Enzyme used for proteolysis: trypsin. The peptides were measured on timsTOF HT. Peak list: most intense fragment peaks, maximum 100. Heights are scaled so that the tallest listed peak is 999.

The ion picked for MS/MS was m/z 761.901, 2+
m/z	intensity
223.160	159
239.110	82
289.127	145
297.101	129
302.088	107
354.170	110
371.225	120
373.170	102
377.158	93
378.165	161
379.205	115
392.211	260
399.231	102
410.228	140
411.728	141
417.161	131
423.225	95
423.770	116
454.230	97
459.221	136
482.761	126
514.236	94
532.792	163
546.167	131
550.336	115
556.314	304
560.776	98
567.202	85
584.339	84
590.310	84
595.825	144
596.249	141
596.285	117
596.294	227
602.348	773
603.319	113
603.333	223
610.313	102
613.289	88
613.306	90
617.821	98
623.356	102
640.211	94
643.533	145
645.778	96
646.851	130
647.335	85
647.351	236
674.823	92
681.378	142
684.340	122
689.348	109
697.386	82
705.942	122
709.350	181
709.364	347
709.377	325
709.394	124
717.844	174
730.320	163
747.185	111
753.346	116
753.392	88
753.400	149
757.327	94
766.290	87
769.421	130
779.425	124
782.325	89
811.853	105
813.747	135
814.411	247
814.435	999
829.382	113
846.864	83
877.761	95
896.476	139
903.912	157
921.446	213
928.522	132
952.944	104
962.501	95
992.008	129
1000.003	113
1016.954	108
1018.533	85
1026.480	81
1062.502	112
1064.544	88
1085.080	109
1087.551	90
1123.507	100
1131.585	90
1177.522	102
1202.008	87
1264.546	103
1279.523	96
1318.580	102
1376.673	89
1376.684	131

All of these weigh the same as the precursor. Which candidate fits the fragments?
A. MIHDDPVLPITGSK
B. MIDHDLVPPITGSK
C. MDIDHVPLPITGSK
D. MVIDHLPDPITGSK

D; MVIDHLPDPITGSK. Matched b and y ion counts: 5 for A, 5 for B, 5 for C and 12 for D.

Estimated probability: 0.99
Fragment assignments:
y4: 392.211
int. LPDP: 423.225
b4: 459.221
y10^2: 532.792
y6-18: 584.339
y11^2: 590.310
b5: 596.285
y6: 602.348
y12^2: 646.851
a6: 681.378
b6: 709.364
precursor-17^2: 753.392
y8: 814.435
b8: 921.446
b10: 1131.585
b13: 1376.684